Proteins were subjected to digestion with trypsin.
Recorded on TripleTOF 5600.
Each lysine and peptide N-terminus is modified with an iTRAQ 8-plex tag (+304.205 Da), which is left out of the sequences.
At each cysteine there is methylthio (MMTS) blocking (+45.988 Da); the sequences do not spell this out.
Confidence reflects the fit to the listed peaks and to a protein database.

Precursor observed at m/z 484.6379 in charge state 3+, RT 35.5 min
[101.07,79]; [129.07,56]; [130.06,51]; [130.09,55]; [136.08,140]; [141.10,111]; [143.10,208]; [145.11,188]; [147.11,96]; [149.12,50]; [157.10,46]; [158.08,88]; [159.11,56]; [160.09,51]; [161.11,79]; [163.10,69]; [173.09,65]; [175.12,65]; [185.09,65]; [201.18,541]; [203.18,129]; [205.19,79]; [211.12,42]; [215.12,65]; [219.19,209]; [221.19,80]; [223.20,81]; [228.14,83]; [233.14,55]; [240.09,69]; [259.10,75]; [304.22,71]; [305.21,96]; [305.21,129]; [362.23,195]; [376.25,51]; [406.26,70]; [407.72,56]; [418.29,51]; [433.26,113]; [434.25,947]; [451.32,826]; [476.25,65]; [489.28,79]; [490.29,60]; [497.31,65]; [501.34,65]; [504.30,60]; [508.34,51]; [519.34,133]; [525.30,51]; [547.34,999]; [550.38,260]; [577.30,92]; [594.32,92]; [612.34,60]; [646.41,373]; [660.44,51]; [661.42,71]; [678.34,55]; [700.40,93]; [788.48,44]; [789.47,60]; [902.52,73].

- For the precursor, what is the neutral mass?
  It is 1450.892 Da, since (m/z − 1.00728) × 3 gives that value.

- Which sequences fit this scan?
  EIVQQVK
ID confidence: probable, 95%

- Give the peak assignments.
  101.07 is Imm-Q | 305.21 is cleaved tag | 406.26 is a1 | 434.25 is b1 | 451.32 is y1 | 519.34 is a2 | 547.34 is b2 | 550.38 is y2 | 646.41 is b3 | 661.42 is y3-NH3 | 789.47 is y4-NH3 | 902.52 is b5